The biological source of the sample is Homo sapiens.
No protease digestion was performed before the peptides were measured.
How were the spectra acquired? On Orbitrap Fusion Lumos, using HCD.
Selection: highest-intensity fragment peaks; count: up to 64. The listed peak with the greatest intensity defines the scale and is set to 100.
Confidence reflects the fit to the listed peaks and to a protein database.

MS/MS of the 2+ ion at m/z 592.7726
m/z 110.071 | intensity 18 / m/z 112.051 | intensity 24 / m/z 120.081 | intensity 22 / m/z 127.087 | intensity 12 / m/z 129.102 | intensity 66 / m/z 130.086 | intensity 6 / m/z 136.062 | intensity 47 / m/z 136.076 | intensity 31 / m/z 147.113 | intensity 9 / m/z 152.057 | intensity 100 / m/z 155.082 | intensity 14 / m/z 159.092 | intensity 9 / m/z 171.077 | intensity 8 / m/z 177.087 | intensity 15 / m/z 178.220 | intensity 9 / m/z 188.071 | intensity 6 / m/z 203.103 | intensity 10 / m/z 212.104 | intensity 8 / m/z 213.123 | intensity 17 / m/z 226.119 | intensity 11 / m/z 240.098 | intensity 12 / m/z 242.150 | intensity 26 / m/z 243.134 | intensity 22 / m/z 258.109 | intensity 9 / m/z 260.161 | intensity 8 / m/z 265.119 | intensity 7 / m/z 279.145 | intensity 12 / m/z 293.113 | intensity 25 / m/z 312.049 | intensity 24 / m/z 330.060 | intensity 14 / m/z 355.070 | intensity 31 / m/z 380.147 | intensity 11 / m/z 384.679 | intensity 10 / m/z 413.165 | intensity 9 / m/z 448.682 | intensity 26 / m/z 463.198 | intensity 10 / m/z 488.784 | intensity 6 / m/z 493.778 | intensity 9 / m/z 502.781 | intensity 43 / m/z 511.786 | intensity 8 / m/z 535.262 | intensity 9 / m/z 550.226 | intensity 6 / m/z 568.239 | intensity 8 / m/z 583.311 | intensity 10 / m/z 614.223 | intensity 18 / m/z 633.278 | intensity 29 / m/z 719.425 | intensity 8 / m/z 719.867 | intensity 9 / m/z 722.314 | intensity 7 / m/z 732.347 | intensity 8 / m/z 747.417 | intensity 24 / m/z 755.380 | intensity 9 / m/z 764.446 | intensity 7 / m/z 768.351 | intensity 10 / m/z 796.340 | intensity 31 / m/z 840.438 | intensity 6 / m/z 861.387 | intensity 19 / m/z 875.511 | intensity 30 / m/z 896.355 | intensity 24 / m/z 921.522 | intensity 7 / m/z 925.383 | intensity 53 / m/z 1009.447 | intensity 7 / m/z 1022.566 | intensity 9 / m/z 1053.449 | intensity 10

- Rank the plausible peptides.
  NM[Oxidation]RSQYEQL (firm, 99%)

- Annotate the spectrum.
  b7 925.383, b6 796.340, imm(Y) 136.076, b5 633.278, y2-H2O 242.150, y2-NH3 243.134, b7-CH4SO 861.387, b8 1053.449, b7++ 463.198, a6 768.351, b6-CH4SO 732.347, y2 260.161

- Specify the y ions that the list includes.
  y2.